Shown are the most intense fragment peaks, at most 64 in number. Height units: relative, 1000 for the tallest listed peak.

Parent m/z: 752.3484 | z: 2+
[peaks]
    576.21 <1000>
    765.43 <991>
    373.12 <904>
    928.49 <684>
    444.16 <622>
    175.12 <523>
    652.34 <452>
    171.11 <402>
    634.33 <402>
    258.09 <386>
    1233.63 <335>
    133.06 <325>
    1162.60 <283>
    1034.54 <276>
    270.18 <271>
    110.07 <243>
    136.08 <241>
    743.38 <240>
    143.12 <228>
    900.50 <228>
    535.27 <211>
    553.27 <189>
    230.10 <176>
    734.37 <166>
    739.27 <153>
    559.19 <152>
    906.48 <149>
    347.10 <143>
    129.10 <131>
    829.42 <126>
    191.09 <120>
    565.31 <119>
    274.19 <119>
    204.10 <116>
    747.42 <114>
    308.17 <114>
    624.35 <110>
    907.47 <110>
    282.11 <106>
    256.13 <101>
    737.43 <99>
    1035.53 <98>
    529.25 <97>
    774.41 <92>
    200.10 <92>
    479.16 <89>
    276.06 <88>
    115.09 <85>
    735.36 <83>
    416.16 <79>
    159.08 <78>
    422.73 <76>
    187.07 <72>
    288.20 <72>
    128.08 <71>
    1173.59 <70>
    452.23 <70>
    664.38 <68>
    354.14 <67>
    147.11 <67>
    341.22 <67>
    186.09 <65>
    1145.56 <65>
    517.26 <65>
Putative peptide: AVHGSTVLYPC[Carbamidomethyl]DAN
P(correct): 99%
Mods: carbamidomethylation on C11
Molecular formula: C64H98N18O22S
Bonds covered: 10 of 13
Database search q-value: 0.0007
From protein: Transketolase 2 (tktB, A0ABY3YVY9)
Position in protein: 438-451
Stretches of unproven order: A1-V2, G4-S5, C11-D12
Assigned peaks: 110.07 = immonium H | 133.06 = y1+ | 136.08 = immonium Y | 143.12 = a2+ | 171.11 = b2+ | 186.09 = y2-H2O+ | 187.07 = y2-NH3+ | 204.10 = y2+ | 230.10 = int PC[Carbamidomethyl]-CO | 258.09 = int PC[Carbamidomethyl] | 276.06 = int C[Carbamidomethyl]D | 308.17 = b3+ | 347.10 = int C[Carbamidomethyl]DA | 373.12 = int PC[Carbamidomethyl]D | 444.16 = int PC[Carbamidomethyl]DA | 452.23 = b5+ | 479.16 = y4+ | 535.27 = b6-H2O+ | 553.27 = b6+ | 559.19 = y5-NH3+ | 576.21 = y5+ | 624.35 = a7+ | 634.33 = b7-H2O+ | 652.34 = b7+ | 737.43 = a8+ | 739.27 = y6+ | 747.42 = b8-H2O+ | 765.43 = b8+ | 900.50 = a9+ | 928.49 = b9+

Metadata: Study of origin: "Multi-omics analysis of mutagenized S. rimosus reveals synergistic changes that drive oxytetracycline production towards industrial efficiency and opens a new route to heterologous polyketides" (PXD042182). The material is from Streptomyces rimosus subsp. rimosus. Recorded for this sample: material: cells. Proteolysis was carried out with trypsin. Spectra from Q Exactive HF. These are deconvoluted peaks, so an ion of higher charge, the precursor included, can appear at its 1+ m/z.